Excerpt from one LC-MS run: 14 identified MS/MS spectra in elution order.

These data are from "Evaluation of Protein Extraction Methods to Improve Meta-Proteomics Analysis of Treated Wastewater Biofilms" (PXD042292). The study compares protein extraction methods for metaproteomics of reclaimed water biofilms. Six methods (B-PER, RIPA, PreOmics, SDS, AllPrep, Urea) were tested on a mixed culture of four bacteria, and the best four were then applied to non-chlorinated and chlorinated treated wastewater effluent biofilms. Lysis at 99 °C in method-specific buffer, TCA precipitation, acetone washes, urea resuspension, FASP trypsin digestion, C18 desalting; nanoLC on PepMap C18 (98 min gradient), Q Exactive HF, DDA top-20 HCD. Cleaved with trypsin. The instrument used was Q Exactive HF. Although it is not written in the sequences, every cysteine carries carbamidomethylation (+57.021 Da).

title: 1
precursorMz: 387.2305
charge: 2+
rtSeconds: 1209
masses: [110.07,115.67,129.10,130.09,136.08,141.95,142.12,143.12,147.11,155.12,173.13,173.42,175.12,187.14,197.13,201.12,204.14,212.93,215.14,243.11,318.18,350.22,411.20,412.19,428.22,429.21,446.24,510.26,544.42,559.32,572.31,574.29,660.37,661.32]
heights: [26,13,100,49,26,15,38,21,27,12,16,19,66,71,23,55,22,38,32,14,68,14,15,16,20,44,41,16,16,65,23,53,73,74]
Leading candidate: ITLQNGK 0.99
Monoisotopic mass: 772.4443 Da | Neutral mass: 772.446 Da
Fragment matches:
y1-H2O 129.10
y6 660.37
a2 187.14
y3 318.18
y5 559.32
y1-NH3 130.09
y4-NH3 429.21
y4 446.24
b2 215.14
y1 147.11
b2-H2O 197.13
y2 204.14
y4-H2O 428.22
int QN 243.11

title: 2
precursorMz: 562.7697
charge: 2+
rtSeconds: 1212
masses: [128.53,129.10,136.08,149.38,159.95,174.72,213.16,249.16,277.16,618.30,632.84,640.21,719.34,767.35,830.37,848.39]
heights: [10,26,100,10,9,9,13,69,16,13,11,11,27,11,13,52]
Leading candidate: YLETNGNGTR 0.90
Monoisotopic mass: 1123.5258 Da | Neutral mass: 1123.525 Da
Fragment matches:
imm Y 136.08
a2 249.16
y8 848.39
y7 719.34
b2 277.16
y6 618.30
y8-H2O 830.37

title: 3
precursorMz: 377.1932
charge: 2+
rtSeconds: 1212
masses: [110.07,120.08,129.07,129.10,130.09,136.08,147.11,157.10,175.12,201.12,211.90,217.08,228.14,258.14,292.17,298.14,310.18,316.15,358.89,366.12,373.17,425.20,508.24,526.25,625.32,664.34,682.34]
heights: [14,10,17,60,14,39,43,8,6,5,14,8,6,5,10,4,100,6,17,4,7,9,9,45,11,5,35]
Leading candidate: AGVTDYK 0.99
Monoisotopic mass: 752.3705 Da | Neutral mass: 752.372 Da
Fragment matches:
y2 310.18
y1-H2O 129.10
y4 526.25
y1 147.11
imm Y 136.08
y6 682.34
b2 129.07
y1-NH3 130.09
y5 625.32
y2-H2O 292.17
y3 425.20
y4-H2O 508.24
int GV 157.10
int TD 217.08
int GVTD 373.17
b3 228.14
int VTD 316.15
y6-H2O 664.34
int GVT 258.14
int VT 201.12
int VTD-H2O 298.14

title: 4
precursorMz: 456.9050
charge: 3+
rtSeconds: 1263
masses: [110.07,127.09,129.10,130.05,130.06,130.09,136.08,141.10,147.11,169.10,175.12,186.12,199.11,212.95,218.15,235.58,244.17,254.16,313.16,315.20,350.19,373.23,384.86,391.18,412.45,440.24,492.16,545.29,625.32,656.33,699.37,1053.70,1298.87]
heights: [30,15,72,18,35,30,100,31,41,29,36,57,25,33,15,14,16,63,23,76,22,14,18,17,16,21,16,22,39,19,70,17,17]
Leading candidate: RPWQGAQETPAK 0.99
Monoisotopic mass: 1367.6946 Da | Neutral mass: 1367.693 Da
Fragment matches:
y3 315.20
y1-H2O 129.10
b2 254.16
y1 147.11
b5 625.32
y1-NH3 130.09
b5^2+ 313.16
y5 545.29
b3 440.24
y6-NH3 656.33
y2 218.15

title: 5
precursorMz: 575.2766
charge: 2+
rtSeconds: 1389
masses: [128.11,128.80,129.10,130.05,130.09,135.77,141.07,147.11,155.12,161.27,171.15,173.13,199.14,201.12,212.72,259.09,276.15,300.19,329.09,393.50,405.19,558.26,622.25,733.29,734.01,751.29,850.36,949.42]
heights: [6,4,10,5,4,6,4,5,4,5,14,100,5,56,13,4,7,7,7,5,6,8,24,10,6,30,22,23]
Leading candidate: TVVVEGCEEK 0.99
Monoisotopic mass: 1148.5383 Da | Neutral mass: 1148.539 Da
Fragment matches:
a2 173.13
b2 201.12
y6 751.29
y5 622.25
y8 949.42
y7 850.36
int VV-CO 171.15
y6-H2O 733.29
y1-H2O 129.10
b3 300.19
y2 276.15
y3 405.19
int VV 199.14
y1 147.11
y1-NH3 130.09

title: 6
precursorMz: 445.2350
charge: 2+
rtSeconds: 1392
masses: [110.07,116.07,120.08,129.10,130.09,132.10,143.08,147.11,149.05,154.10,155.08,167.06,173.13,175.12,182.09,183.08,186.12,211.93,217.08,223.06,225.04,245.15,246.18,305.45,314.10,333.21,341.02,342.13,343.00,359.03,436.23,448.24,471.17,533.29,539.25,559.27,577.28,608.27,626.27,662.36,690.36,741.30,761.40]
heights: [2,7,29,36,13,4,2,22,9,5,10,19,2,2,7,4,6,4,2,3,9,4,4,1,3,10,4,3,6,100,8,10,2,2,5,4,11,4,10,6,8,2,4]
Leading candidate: QALEDSVK 0.99
Monoisotopic mass: 888.4553 Da | Neutral mass: 888.455 Da
Fragment matches:
y1-H2O 129.10
y1 147.11
y1-NH3 130.09
y5 577.28
b6-H2O 626.27
y4 448.24
y3 333.21
p-H2O^2+ 436.23
y6 690.36
b2-H2O 182.09
b5-H2O 539.25
y7 761.40
y5-H2O 559.27
y2 246.18
b2-NH3 183.08

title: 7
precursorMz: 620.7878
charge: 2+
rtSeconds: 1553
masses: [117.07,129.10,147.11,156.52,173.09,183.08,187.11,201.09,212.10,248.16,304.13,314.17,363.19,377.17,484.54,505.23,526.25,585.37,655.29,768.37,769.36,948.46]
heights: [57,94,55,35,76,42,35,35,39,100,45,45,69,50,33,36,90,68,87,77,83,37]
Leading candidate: EAGSQIEYDTK 0.99
Monoisotopic mass: 1239.5619 Da | Neutral mass: 1239.561 Da
Fragment matches:
y2 248.16
y1-H2O 129.10
y4 526.25
y5 655.29
y6 768.37
a2 173.09
y3 363.19
y1 147.11
b2-H2O 183.08
b2 201.09

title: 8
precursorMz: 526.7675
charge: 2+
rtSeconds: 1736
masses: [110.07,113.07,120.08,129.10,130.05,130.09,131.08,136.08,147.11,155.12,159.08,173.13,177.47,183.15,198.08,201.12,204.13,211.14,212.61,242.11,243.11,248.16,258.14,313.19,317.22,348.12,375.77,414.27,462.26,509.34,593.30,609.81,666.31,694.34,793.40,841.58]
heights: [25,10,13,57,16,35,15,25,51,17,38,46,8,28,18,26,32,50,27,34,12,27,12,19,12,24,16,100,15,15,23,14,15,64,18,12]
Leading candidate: TGTVTMDVTK 0.99
Monoisotopic mass: 1051.5220 Da | Neutral mass: 1051.520 Da
Fragment matches:
y6 694.34
y1-H2O 129.10
y1 147.11
b2 159.08
y1-NH3 130.09
b3-H2O 242.11
y2 248.16
y5 593.30
y7 793.40
a2 131.08
y4 462.26
int GTV 258.14

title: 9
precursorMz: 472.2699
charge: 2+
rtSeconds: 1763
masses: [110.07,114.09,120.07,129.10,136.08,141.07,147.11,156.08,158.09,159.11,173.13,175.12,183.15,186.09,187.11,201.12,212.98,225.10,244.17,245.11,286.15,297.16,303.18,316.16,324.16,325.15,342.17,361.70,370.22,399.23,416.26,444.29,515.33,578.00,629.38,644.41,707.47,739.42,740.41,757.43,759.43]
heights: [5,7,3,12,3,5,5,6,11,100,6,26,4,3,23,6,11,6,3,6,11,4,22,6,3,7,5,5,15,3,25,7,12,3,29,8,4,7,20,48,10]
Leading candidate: SVQNVLQR 0.99
Monoisotopic mass: 942.5247 Da | Neutral mass: 942.525 Da
Fragment matches:
a2 159.11
y6 757.43
y5 629.38
y1 175.12
y3 416.26
b2 187.11
y2 303.18
y6-NH3 740.41
y4 515.33
y1-NH3 158.09
y2-NH3 286.15
b3-H2O 297.16
y3-NH3 399.23

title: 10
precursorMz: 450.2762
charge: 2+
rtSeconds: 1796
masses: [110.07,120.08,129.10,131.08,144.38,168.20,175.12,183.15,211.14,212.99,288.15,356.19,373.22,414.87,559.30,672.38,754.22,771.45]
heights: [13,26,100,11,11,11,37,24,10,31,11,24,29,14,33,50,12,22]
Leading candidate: KVIWPTR 0.99
Monoisotopic mass: 898.5389 Da | Neutral mass: 898.538 Da
Fragment matches:
y5 672.38
y1 175.12
y4 559.30
y3 373.22
y3-NH3 356.19
y6 771.45
b2-NH3 211.14

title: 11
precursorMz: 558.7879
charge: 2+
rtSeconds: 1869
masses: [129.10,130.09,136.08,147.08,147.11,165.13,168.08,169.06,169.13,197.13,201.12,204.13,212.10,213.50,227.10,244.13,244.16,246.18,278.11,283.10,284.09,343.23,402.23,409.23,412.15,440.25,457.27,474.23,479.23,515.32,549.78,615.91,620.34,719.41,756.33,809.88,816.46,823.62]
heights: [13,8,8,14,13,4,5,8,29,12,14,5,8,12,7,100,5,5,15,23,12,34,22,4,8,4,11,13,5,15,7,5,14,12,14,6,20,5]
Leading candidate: QGDPVYNPVK 0.99
Monoisotopic mass: 1115.5611 Da | Neutral mass: 1115.561 Da
Fragment matches:
y3 343.23
b3-H2O 283.10
y7 816.46
b7-H2O 756.33
y5 620.34
y1 147.11
int PVYN 474.23
y1-H2O 129.10
b3-NH3 284.09
y6 719.41
y4 457.27
imm Y 136.08
y1-NH3 130.09
b2-NH3 169.06
p-H2O^2+ 549.78
b5-H2O 479.23
b2-H2O 168.08
y2 246.18
y4-NH3 440.25

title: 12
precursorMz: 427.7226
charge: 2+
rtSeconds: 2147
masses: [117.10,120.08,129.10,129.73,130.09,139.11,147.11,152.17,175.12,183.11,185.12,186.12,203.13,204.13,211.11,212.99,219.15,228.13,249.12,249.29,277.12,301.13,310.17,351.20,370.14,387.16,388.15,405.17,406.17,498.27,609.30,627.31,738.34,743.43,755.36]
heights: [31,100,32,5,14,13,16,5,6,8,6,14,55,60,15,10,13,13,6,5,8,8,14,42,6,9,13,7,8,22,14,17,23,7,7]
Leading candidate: VQEFFGK 0.99
Monoisotopic mass: 853.4334 Da | Neutral mass: 853.431 Da
Fragment matches:
imm F 120.08
y2 204.13
y3 351.20
y1-H2O 129.10
y6-NH3 738.34
y4 498.27
y5 627.31
y1 147.11
b2-NH3 211.11
y2-H2O 186.12
y5-H2O 609.30
y1-NH3 130.09
b2 228.13
int QEF-H2O 387.16
int EF 277.12
int QEF 405.17
y6 755.36
int EF-CO 249.12

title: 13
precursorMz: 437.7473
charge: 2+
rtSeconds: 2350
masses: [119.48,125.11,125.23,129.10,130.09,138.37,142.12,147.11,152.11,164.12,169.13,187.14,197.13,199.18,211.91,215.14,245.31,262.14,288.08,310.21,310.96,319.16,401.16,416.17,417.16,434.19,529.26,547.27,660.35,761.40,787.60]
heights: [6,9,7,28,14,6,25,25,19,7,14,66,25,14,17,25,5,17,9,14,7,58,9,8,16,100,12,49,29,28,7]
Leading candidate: LTEVLGDK 0.98
Monoisotopic mass: 873.4807 Da | Neutral mass: 873.480 Da
Fragment matches:
a2 187.14
y3 319.16
y6 660.35
y7 761.40
y1-H2O 129.10
y1 147.11
b2-H2O 197.13
b2 215.14
y2 262.14
y1-NH3 130.09

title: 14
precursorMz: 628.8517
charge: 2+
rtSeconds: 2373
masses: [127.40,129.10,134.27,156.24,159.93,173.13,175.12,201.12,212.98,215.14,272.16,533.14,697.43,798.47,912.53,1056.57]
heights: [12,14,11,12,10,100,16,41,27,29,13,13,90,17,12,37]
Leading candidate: SLGSNTPINVVR 0.90
Monoisotopic mass: 1255.6884 Da | Neutral mass: 1255.689 Da
Fragment matches:
a2 173.13
y6 697.43
b2 201.12
y10 1056.57
y7 798.47
y1 175.12
y8 912.53